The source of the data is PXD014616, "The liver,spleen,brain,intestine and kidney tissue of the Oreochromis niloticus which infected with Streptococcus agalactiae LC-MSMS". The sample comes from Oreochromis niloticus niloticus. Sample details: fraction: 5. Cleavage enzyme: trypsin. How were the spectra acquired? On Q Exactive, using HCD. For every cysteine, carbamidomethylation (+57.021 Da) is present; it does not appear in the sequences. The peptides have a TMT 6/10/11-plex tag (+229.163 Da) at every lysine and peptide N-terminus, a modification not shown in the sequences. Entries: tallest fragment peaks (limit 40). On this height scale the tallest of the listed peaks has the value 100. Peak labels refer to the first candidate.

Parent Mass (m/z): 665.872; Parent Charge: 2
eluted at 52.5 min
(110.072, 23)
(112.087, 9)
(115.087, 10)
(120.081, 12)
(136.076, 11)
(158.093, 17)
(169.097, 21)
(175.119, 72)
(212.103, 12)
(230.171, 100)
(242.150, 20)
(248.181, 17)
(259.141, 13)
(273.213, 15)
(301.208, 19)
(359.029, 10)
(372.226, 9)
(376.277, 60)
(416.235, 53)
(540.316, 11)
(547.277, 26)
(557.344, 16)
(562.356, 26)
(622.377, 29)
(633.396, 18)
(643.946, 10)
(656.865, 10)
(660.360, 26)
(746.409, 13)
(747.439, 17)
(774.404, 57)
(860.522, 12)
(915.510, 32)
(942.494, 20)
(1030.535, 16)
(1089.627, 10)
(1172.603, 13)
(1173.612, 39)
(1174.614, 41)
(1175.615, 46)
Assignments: 175.119 [y1], 557.344 [y5], 915.510 [y8], 1030.535 [y9], 301.208 [b1], 416.235 [b2], 547.277 [b3], 660.360 [b4], 774.404 [b5], 942.494 [b7], 158.093 [y1-NH3], 259.141 [y2-NH3], 372.226 [y3-NH3], 540.316 [y5-NH3], 273.213 [a1], 746.409 [a5], 656.865 [prec-H2O++], 169.097 [PA internal], 212.103 [NP internal], 112.087 [imm R-NH3], 230.171 [whole tag]
Proposed peptide: ADMLNPALTR (confidence 0.99)
PTMs: only the fixed ones | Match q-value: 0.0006 | Organism: Oreochromis niloticus | Residues the ladder does not order: P6-A7, L8-T9